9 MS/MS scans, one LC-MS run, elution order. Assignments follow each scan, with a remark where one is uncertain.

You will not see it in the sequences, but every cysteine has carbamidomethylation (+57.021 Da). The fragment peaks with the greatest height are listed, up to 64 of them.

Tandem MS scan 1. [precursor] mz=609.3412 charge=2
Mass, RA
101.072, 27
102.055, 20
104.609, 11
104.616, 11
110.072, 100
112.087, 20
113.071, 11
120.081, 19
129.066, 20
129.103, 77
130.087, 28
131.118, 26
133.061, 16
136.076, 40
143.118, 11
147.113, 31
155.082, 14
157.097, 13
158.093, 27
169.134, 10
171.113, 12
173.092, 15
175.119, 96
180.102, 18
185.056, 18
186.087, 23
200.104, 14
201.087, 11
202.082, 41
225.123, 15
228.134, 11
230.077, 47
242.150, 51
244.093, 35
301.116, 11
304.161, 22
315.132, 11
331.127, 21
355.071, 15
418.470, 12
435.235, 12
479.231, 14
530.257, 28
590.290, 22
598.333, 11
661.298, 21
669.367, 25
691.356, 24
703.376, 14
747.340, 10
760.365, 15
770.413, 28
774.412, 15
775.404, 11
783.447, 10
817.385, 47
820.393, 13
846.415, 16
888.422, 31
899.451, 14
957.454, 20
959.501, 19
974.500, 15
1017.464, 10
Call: LQLANSRPYR [35%]; else other [65%]
Fragment assignments: y1 at 175.119, y3 at 435.235, b2 at 242.150, b7 at 783.447, y1-NH3 at 158.093, y6-H2O at 774.412, y7-NH3 at 846.415, y8-NH3 at 959.501, b2-NH3 at 225.123, Imm-Q at 101.072, Imm-R-NH3 at 112.087, Imm-Y at 136.076
Another precursor seems to contribute: NSEAGVMPEER, charge 2, m/z 609.77; its peaks: b2 at 202.082, y2 at 304.161, b3 at 331.127, y4 at 530.257, y5 at 661.298, y6 at 760.365, y7 at 817.385, y8 at 888.422, y9 at 1017.464

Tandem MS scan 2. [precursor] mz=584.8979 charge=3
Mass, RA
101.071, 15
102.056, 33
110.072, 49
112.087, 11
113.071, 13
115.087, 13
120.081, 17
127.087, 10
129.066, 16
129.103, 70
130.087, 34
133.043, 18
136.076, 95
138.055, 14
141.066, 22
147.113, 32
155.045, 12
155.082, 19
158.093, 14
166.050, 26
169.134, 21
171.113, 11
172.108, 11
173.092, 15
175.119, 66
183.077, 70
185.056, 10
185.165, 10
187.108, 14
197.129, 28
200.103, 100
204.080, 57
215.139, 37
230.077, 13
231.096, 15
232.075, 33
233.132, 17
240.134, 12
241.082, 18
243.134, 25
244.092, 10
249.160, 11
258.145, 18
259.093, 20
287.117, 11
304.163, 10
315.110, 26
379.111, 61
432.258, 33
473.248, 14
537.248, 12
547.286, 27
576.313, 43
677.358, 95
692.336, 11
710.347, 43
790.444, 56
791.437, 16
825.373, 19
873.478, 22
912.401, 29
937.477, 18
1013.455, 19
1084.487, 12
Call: no confident match
Several fragments fit a peptide of similar m/z: CAM[+15.9949]ITGSSGLR, charge 2, m/z 584.77; its peaks: y1 at 175.119, b2 at 232.075, b3 at 379.111, y4 at 432.258, y6 at 576.313, y7 at 677.358, y8 at 790.444, y9 at 937.477

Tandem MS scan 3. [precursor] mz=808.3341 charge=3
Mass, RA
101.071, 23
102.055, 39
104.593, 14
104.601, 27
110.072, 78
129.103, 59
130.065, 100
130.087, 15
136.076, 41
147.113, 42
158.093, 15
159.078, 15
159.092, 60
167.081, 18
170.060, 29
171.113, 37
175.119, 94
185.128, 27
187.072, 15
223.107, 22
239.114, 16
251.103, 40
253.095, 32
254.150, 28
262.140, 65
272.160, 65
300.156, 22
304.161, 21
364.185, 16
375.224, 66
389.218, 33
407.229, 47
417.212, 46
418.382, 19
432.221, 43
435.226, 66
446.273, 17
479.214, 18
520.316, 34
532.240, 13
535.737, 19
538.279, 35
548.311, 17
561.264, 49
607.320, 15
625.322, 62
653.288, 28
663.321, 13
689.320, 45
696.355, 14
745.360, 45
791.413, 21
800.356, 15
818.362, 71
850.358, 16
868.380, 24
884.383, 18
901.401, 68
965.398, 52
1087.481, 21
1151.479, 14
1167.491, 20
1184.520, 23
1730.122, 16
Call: no confident match

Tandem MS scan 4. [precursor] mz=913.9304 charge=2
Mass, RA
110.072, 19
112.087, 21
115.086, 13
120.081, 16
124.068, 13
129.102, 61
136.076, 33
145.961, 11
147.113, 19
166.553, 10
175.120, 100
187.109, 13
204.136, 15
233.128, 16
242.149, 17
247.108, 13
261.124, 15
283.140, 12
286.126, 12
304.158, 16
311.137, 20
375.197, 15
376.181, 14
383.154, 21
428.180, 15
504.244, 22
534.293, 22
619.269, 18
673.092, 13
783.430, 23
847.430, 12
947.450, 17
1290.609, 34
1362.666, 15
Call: no peptide assigned

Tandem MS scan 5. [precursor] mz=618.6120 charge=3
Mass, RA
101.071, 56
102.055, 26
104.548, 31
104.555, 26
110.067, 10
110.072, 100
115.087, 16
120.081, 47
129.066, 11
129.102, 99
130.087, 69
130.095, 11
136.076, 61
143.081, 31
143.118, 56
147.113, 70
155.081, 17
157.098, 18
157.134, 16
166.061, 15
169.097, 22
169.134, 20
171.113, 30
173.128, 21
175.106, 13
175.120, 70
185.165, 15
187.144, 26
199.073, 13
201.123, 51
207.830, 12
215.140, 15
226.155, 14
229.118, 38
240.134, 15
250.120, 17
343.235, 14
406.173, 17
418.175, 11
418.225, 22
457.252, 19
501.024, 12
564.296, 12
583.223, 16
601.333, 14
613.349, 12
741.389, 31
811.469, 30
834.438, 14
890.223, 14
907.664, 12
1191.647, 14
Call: no reliable match

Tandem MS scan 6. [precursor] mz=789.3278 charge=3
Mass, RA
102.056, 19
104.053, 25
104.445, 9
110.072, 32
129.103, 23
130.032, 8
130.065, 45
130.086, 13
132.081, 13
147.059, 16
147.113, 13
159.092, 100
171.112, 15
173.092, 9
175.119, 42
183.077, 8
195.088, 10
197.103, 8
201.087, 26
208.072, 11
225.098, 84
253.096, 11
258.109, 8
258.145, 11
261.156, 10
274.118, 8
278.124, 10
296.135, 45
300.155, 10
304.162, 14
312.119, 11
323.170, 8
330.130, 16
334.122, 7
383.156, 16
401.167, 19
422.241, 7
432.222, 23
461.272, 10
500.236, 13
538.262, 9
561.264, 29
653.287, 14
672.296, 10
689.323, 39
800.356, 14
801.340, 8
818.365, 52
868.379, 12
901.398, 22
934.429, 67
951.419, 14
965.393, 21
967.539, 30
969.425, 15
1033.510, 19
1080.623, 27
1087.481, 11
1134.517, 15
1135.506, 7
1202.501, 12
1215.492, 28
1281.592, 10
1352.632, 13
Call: LGETHDGSATMDWM[+15.9949]EQEQER [98%]
Mass error: +1.2 ppm
Share of listed intensity explained: 49%
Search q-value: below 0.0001
Protein match: Elongation factor G 1 (fusA1, Q7WRC7)
Location: 40-59
Order not fixed by the main ion series: L1-G2, T4-H5, G7-A9, M11-D12
Fragment assignments: y1 at 175.119, y2 at 304.162, y3 at 432.222, y4 at 561.264, y5 at 689.323, y6 at 818.365, y7 at 965.393, b2 at 171.112, b3 at 300.155, b5 at 538.262, b6 at 653.287, b9 at 868.379, b10 at 969.425, b12 at 1215.492, y5-NH3 at 672.296, y6-H2O at 800.356, y6-NH3 at 801.340, y6-NH3²⁺ at 401.167, y7-CH4SO at 901.398, y8-CH4SO at 1087.481, y9-CH4SO at 1202.501, b10-H2O at 951.419, AT internal at 173.092, EQ internal at 258.109, WM[+15.9949] internal at 334.122, Imm-E at 102.056, Imm-M at 104.053, Imm-H at 110.072, Imm-W at 159.092

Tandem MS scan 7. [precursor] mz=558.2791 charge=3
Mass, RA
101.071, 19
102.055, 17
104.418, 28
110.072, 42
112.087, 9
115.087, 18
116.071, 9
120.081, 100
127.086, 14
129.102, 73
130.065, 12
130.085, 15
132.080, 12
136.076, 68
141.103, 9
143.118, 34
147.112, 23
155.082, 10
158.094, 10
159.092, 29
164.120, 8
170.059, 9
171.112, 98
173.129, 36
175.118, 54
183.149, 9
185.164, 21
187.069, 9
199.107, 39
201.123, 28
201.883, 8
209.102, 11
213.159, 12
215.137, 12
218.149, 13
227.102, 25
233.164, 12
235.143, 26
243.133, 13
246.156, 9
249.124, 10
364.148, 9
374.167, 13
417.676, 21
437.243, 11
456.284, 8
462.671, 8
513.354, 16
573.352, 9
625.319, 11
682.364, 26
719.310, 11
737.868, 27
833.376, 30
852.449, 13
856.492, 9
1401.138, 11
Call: TPPEFLDDDRIQAR [35%]; else other [65%]
Fragment assignments: y1 at 175.118, y2 at 246.156, y12²⁺ at 737.868, b2 at 199.107, y1-NH3 at 158.094, a2 at 171.112, Imm-Q at 101.071, Imm-E at 102.055, Imm-R-NH3 at 112.087, Imm-F at 120.081

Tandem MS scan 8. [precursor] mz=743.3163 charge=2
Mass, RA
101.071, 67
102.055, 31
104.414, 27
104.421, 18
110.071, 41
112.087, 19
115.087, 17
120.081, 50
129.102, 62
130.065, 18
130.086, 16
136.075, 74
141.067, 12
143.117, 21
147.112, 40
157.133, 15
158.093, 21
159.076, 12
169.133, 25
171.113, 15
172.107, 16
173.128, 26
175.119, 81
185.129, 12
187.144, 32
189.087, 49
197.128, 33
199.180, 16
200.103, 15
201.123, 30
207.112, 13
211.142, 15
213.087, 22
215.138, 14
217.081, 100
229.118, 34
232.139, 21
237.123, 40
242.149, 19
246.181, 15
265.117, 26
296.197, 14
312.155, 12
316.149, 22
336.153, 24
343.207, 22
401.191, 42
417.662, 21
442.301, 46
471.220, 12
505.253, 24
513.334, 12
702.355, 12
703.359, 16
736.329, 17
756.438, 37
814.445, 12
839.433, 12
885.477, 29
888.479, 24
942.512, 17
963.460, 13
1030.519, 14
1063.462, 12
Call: no confident match

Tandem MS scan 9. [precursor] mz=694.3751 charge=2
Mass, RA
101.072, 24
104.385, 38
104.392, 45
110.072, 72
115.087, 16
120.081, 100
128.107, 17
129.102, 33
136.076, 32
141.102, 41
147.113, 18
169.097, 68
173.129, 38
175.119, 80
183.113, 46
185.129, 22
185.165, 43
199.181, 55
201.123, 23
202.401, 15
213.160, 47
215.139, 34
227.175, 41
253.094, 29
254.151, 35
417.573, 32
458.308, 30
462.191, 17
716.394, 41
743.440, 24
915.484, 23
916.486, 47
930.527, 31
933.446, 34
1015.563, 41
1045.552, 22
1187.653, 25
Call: VTAADTIVELAER [90%]
Mass error: +0.1 ppm
Share of listed intensity explained: 23%
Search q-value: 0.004
Protein match: Flavocytochrome c (L490_2886, A0ABR4RBL7)
Location: 329-341
Order not fixed by the main ion series: V1-T2, T6-I7, V8-E12
Fragment assignments: y1 at 175.119, y6 at 716.394, y8 at 930.527, y9 at 1045.552, b2 at 201.123, b2-H2O at 183.113, b3-H2O at 254.151, a2 at 173.129

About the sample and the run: Source species: Bordetella bronchiseptica. Conditions of this sample: material: cells; medium: Stainer-Scholte medium. Protease used: trypsin. Recorded on Q Exactive.